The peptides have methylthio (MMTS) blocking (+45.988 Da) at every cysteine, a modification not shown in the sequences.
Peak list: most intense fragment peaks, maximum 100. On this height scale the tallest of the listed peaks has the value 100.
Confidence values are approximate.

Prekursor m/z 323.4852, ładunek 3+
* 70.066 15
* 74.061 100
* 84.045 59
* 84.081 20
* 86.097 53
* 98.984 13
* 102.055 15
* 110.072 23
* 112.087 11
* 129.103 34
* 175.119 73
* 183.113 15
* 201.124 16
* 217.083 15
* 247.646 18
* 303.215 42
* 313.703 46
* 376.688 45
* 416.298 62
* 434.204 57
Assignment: TDEEYRR - secure, 98%
Mods: none
Mass error: -2.2 ppm
Explained intensity: 54%
From protein: Protein GCN20 (GCN20, P43535)
Observed mass: 967.434 Da
Residues whose order the peaks leave open: Y5-R6
Matched peaks: 175.119 -> y1+; 247.646 -> y3++; 376.688 -> y5++; 434.204 -> y6++; 217.083 -> b2+; 74.061 -> a1+; 84.045 -> Imm-E-H2O; 102.055 -> Imm-E; 112.087 -> Imm-R-NH3

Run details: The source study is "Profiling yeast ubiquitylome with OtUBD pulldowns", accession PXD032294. The sample is from Saccharomyces cerevisiae. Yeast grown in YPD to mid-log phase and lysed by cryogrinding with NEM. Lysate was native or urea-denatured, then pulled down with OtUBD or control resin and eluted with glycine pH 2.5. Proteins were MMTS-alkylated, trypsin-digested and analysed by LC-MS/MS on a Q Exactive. The sample: material: whole cell lysate, affinity pulldown eluate; medium: YPD; time: mid-exponential phase. Proteolysis was carried out with trypsin. Analysis was carried out on Q Exactive.